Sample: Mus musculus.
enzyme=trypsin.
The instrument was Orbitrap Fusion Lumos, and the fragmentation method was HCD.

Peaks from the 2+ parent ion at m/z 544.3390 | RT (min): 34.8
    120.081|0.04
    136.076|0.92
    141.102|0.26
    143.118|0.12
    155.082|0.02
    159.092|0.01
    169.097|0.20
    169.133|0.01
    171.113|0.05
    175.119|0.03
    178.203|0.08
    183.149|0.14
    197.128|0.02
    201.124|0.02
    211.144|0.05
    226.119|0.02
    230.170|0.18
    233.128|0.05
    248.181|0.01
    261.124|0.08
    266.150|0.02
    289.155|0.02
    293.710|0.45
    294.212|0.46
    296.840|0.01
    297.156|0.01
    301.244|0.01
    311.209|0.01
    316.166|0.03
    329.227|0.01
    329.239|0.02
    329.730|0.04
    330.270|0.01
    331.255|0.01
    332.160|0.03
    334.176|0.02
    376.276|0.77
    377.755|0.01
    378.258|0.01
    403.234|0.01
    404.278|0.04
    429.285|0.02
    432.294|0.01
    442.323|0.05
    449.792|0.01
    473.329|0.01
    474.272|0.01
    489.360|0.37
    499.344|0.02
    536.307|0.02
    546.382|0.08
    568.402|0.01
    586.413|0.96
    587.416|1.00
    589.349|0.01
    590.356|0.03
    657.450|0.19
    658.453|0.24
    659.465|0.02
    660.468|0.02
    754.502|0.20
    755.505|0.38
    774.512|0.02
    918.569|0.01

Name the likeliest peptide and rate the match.
GLYPAPLK[TMT6plex]
Est. probability: 99%

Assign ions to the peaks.
376.276 → y1
489.360 → y2
586.413 → y3
657.450 → y4
329.227 → y4++
754.502 → y5
377.755 → y5++
171.113 → b2
334.176 → b3
568.402 → y3-H2O
316.166 → b3-H2O
143.118 → a2
141.102 → internal PA-CO
169.097 → internal PA
183.149 → internal PL-CO
211.144 → internal PL
233.128 → internal YP-CO
261.124 → internal YP
266.150 → internal PAP
332.160 → internal YPA
136.076 → imm Y
230.170 → cleaved tag

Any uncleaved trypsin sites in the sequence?
The peptide contains none.

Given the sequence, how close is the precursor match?
The theoretical value, m/z 544.3393, yields a relative error of -0.5 ppm.

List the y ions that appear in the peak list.
y1, y2, y3, y4 and y5.

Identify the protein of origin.
Trifunctional enzyme subunit alpha, mitochondrial (Hadha, Q8BMS1), residues 296 to 303.